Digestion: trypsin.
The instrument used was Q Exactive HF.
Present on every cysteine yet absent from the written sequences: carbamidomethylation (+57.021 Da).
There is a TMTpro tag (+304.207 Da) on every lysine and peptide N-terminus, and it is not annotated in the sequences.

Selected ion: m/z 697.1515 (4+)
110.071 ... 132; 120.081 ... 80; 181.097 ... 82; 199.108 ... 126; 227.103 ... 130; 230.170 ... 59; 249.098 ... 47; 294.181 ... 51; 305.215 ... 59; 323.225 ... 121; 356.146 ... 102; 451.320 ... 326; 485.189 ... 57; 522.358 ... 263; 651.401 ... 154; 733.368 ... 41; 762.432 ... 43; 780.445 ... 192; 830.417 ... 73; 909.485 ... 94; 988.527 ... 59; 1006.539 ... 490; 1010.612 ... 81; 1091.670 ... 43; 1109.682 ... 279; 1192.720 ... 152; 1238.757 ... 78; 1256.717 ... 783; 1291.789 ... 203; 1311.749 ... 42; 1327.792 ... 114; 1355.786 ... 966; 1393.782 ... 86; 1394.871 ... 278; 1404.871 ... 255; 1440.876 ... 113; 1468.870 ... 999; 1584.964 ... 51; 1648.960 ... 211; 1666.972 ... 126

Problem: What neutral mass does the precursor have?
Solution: (m/z − 1.00728) × 4 = 2784.577 Da.

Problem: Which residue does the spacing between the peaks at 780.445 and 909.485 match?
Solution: Peak-to-peak difference 129.040; matches glutamate (E), residue mass 129.043.

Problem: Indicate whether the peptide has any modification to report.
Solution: Yes - oxidation on M6.

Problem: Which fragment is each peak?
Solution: 451.320 [y1 +K]; 522.358 [y2 +A]; 651.401 [y3 +E]; 780.445 [y4 +E]; 909.485 [y5 +E]; 1006.539 [y6 +P]; 1010.612 [b4]; 1109.682 [b5 +V]; 1256.717 [b6 +M(ox)]; 1355.786 [b7 +V]; 1468.870 [b8 +L]; 1666.972 [b10 +PT]; 762.432 [y4-H2O]; 988.527 [y6-H2O]; 1091.670 [b5-H2O]; 1192.720 [b6-CH4SO]; 1291.789 [b7-CH4SO]; 1404.871 [b8-CH4SO]; 1648.960 [b10-H2O]; 1327.792 [a7]; 1440.876 [a8]; 181.097 [internal-PT-H2O]; 199.108 [internal-PT]; 227.103 [internal-PE]; 356.146 [internal-PEE]; 485.189 [internal-PEEE]; 305.215 [cleaved tag]

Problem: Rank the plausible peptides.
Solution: {"KGESVM(ox)VLPTLPEEEAK": "99%"}

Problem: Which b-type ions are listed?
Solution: b4, b5, b6, b7, b8 and b10.